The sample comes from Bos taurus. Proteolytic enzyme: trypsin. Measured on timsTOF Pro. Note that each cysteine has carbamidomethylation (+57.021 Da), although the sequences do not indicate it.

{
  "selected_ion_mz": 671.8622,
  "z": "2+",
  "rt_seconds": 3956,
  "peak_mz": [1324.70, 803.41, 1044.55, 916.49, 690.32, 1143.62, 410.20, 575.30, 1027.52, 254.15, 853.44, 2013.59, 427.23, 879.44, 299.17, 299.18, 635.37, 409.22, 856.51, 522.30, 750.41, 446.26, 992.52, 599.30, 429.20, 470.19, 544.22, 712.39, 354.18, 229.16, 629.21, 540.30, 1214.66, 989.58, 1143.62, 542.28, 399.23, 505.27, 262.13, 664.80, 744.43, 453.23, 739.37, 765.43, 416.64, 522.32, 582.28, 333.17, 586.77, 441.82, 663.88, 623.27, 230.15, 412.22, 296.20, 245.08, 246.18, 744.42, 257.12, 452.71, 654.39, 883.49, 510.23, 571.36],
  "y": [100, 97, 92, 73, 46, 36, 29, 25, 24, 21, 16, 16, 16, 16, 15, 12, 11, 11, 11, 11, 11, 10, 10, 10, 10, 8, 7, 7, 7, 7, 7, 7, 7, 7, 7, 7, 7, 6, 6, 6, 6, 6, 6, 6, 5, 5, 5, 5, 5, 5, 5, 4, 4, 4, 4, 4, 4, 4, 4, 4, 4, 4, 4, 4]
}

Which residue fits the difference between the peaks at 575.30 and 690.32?
Gap: 115.02 | Match: aspartate (D) | Residue mass: 115.03

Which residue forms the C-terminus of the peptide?
K, lysine.

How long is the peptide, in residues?
12 amino acid residues.

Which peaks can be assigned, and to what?
  803.41 y7
  1044.55 y9
  916.49 y8
  690.32 y6
  1143.62 y10
  410.20 b4-NH3
  575.30 y5
  1027.52 y9-NH3
  427.23 b4
  879.44 b8-H2O
  299.17 b3
  409.22 b4-H2O
  522.30 b5-H2O
  750.41 b7-H2O
  446.26 y4
  992.52 b9-H2O
  429.20 internal-DELA
  540.30 b5
  1214.66 y11
  399.23 a4
  262.13 y2
  333.17 y3
  245.08 internal-DE

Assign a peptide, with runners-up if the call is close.
QAVQILDELADK
Match confidence: secure

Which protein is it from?
Endophilin-A2 (SH3GL1, Q2KJA1), residues 228 to 239.

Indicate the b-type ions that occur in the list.
b3, b4 and b5.